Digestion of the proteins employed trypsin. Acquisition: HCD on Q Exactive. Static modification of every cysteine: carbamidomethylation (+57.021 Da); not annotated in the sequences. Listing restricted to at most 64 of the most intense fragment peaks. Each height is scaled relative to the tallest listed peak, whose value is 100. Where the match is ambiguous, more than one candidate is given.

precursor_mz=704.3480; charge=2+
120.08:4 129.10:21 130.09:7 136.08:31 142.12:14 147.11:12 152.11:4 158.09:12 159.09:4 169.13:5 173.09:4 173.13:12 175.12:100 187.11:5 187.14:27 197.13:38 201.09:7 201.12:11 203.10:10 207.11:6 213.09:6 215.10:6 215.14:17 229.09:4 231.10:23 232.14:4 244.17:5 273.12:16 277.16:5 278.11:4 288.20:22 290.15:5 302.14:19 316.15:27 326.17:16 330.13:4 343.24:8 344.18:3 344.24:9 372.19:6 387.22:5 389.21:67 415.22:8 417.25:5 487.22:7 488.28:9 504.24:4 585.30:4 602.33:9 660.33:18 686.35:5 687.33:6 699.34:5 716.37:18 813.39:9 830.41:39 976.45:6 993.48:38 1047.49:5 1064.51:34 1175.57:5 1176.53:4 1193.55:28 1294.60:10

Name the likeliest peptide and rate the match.
ITEAYNNNAELR
Confidence: firm, 99%
Close rivals: none close

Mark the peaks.
136.08 immonium Y, 158.09 y1-NH3+, 173.09 internal EA-CO, 175.12 y1+, 187.14 a2+, 197.13 b2-H2O+, 201.09 internal EA, 203.10 internal TE-CO, 213.09 internal TE-H2O, 215.14 b2+, 229.09 internal NN, 231.10 internal TE, 278.11 internal YN, 288.20 y2+, 302.14 internal TEA, 326.17 b3-H2O+, 344.18 b3+, 387.22 a4+, 415.22 b4+, 417.25 y3+, 488.28 y4+, 585.30 y5-NH3+, 602.33 y5+, 699.34 y6-NH3+, 716.37 y6+, 813.39 y7-NH3+, 830.41 y7+, 976.45 y8-NH3+, 993.48 y8+, 1047.49 y9-NH3+, 1064.51 y9+, 1176.53 y10-NH3+, 1193.55 y10+, 1294.60 y11+

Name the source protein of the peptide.
Membrane protein, putative (TDE_1512, Q73MJ6), residues 250 to 261.

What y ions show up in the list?
y1, y2, y3, y4, y5, y6, y7, y8, y9, y10 and y11.

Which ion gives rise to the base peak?
m/z 175.12 is identified as y1+, representing the last residue (R), charge 1+.